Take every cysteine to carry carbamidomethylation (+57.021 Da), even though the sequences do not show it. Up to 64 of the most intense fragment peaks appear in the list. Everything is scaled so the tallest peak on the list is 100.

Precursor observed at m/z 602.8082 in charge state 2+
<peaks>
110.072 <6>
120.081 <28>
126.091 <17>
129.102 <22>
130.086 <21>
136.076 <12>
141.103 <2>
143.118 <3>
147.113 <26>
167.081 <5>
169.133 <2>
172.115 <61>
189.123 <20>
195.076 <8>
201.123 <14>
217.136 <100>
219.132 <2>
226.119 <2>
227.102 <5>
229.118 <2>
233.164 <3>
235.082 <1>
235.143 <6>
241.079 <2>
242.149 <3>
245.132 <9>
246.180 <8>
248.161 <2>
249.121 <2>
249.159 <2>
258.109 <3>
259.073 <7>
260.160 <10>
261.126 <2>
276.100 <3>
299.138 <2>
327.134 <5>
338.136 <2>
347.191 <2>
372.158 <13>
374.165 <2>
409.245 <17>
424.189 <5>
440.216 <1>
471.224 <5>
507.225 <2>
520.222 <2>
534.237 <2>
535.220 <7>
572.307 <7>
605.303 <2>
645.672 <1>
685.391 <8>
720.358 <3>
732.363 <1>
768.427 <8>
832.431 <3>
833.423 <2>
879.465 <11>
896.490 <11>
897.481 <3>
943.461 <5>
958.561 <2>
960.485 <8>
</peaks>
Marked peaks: 129.102 -> y1-H2O; 130.086 -> y1-NH3; 136.076 -> imm Y; 147.113 -> y1; 217.136 -> a2; 242.149 -> IQ internal; 245.132 -> b2; 246.180 -> y2; 261.126 -> M(ox)L internal; 276.100 -> QM(ox) internal; 299.138 -> YY-CO internal; 327.134 -> YY internal; 409.245 -> y3; 424.189 -> M(ox)LY internal; 440.216 -> LYY internal; 520.222 -> b4; 572.307 -> y4; 685.391 -> y5; 768.427 -> y6-CH4SO; 832.431 -> y6; 896.490 -> y7-CH4SO; 943.461 -> y7-NH3; 960.485 -> y7
Possible identities: {"MIQM(ox)LYYVK": "99%"}
Mods: oxidation on M4 | Formula: C56H89N11O14S2 | Error: -1.1 ppm | Share of listed intensity explained: 51% | Bonds covered: 7 of 8 | From protein: Histamine N-methyltransferase (HNMT, P50135) | Protein's organism: Homo sapiens | Observed mass: 1203.602 Da

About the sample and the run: The material is from Homo sapiens. Fragmentation was done with HCD.